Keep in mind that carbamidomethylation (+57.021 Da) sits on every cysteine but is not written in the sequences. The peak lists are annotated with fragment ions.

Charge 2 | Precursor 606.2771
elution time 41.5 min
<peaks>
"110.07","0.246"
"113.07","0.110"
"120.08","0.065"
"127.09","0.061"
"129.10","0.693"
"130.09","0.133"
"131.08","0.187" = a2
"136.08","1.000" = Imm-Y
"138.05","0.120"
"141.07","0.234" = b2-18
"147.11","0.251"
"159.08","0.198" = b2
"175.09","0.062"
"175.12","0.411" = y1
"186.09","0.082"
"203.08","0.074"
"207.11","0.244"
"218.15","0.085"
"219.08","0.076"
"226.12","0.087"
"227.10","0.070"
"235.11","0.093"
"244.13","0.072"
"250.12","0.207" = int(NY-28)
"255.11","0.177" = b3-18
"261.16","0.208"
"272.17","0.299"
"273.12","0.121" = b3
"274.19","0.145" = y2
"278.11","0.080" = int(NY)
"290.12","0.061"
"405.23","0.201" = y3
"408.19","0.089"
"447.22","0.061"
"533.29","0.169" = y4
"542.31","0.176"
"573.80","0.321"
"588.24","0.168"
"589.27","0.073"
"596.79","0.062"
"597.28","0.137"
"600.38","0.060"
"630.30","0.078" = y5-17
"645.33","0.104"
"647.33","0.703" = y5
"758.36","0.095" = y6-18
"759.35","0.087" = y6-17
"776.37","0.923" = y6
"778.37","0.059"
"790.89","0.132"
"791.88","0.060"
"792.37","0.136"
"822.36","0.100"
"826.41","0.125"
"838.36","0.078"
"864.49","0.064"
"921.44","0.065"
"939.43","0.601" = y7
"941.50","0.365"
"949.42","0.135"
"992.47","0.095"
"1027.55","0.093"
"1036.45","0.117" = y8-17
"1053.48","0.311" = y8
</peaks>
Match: GTNYENQMVR
Probability: 99%
Runners-up: none in contention
Theoretical neutral mass: 1210.5401 Da
Bonds covered: 8 of 9
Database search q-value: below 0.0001
Measured neutral mass: 1210.540 Da

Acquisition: Proteins were digested with trypsin. Instrument used: Orbitrap Exploris 480. Fragmentation used: HCD.